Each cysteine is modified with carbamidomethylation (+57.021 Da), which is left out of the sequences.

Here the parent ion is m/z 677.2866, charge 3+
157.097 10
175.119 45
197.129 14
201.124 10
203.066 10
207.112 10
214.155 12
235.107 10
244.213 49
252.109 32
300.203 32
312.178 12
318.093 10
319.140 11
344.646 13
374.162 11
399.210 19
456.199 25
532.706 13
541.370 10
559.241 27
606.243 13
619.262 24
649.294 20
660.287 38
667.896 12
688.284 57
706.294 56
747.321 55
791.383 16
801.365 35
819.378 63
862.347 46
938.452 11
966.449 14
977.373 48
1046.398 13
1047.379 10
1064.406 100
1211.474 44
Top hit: HNGFYSLFSDDSTCSHR, almost certain, 99%
Mods: only the fixed ones
Formula: C86H120N26O30S
Monoisotopic mass: 2028.8384 Da
Mass error: -0.2 ppm
Matched intensity: 85%
Backbone bonds with an ion: 14 of 16
Protein match: Uncharacterized protein (EHI_067090, C4MA45)
Protein's organism: Entamoeba histolytica
Observed mass: 2028.838 Da
Annotated peaks:
157.097 10 ?
175.119 45 y1
197.129 14 ?
201.124 10 int. SL
203.066 10 int. SD
207.112 10 int. FS-CO
214.155 12 ?
235.107 10 int. FS
244.213 49 ?
252.109 32 b2
300.203 32 ?
312.178 12 y2
318.093 10 int. SDD
319.140 11 int. NGF
344.646 13 b6-H2O 2+
374.162 11 y6 2+
399.210 19 y3
456.199 25 b4
532.706 13 y9 2+
541.370 10 ?
559.241 27 y4
606.243 13 y10 2+
619.262 24 b5
649.294 20 ?
660.287 38 y5
667.896 12 ?
688.284 57 b6-H2O
706.294 56 b6
747.321 55 y6
791.383 16 a7
801.365 35 b7-H2O
819.378 63 b7
862.347 46 y7
938.452 11 a8
966.449 14 b8
977.373 48 y8
1046.398 13 y9-H2O
1047.379 10 y9-NH3
1064.406 100 y9
1211.474 44 y10

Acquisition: The sample material stems from Entamoeba histolytica HM-1:IMSS. The sample: strain: HM-1:IMSS; material: trophozoites; genotype: HA-EhRacM overexpression; treatment: DSP crosslinking; medium: BIS medium; extract: anti-HA co-immunoprecipitation eluate. The proteins were cleaved with trypsin. Recorded on Orbitrap Fusion Lumos.